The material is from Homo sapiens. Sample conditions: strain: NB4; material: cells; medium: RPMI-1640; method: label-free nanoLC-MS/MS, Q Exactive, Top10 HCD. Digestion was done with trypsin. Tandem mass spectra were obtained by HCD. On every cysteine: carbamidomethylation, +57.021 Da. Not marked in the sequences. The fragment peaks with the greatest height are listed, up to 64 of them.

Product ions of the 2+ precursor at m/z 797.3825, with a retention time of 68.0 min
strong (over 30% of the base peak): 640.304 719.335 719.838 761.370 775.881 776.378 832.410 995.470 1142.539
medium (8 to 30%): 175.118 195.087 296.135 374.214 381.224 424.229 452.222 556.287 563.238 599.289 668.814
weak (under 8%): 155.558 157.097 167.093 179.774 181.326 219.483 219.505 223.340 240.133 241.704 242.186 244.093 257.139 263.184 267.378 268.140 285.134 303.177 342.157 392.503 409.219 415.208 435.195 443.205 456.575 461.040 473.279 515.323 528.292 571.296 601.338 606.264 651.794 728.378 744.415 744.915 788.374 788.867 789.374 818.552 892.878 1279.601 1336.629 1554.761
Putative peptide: (+43.01)-ITGHFYACQVAQR 0.99
Mods: carbamylation on the N-terminus | Formula: C69H104N22O20S | Calculated monoisotopic mass: 1592.7518 Da | Explained intensity: 69% | Protein's organism: Homo sapiens | Order not shown by the fragments: none
What each peak is:
y1	175.118
y2	303.177
y3	374.214
y4	473.279
y5	601.338
y6	761.370
y7	832.410
y8	995.470
y9	1142.539
y10	1279.601
y10++	640.304
y11	1336.629
y11++	668.814
y12++	719.335
b1	157.097
b4	452.222
b5	599.289
b2-H2O	240.133
a4	424.229
a5	571.296
parent-H2O++	788.374
parent-NH3++	788.867
internal GH-CO	167.093
internal GH	195.087
internal HF-CO	257.139
internal HF	285.134
internal TGH	296.135
internal GHF	342.157
internal TGHF	443.205
y12++ isotope	719.838
parent-NH3++ isotope	789.374